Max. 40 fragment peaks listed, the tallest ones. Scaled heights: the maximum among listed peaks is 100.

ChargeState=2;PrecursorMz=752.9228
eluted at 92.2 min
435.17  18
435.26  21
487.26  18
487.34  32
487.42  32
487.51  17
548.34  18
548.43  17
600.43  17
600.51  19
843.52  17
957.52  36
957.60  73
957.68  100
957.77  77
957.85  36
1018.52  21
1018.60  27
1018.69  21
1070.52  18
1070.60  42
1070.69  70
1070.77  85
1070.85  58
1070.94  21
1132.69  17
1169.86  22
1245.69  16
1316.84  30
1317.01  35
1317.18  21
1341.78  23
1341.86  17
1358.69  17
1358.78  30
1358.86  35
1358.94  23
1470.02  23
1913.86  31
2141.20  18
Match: STFVLDNQLNLLK (confidence 99%)
Calculated monoisotopic mass: 1503.8297 Da
Precursor error: +0.9 ppm
Matched intensity: 35%
Order taken from the database: S1-T2, D6-Q8
Assigned peaks:
435.17  18 "unknown"
435.26  21 "b4"
487.26  18 "unknown"
487.34  32 "unknown"
487.42  32 "y4"
487.51  17 "unknown"
548.34  18 "b5"
548.43  17 "unknown"
600.43  17 "unknown"
600.51  19 "y5"
843.52  17 "unknown"
957.52  36 "unknown"
957.60  73 "unknown"
957.68  100 "y8"
957.77  77 "unknown"
957.85  36 "unknown"
1018.52  21 "unknown"
1018.60  27 "b9"
1018.69  21 "unknown"
1070.52  18 "unknown"
1070.60  42 "unknown"
1070.69  70 "unknown"
1070.77  85 "y9"
1070.85  58 "unknown"
1070.94  21 "unknown"
1132.69  17 "b10"
1169.86  22 "y10"
1245.69  16 "b11"
1316.84  30 "unknown"
1317.01  35 "y11"
1317.18  21 "unknown"
1341.78  23 "b12-NH3"
1341.86  17 "unknown"
1358.69  17 "unknown"
1358.78  30 "unknown"
1358.86  35 "b12"
1358.94  23 "unknown"
1470.02  23 "unknown"
1913.86  31 "unknown"
2141.20  18 "unknown"

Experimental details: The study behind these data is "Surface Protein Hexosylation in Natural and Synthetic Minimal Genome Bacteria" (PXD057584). Species in the dataset: Mycoplasmoides genitalium G37 and Mycoplasma mycoides subsp. capri str. GM12. Sample details: strain: JCVI-Syn3A; material: membrane-enriched cell fraction; genotype: synthetic minimal genome; medium: SP4 medium with 3 mg/mL maltose; time: stationary phase; extract: trypsin/Lys-C digest, C18 cleanup. Digestion was done with trypsin. Instrument of acquisition: LTQ Orbitrap Velos Pro. Fragment tolerance: 0.5 m/z.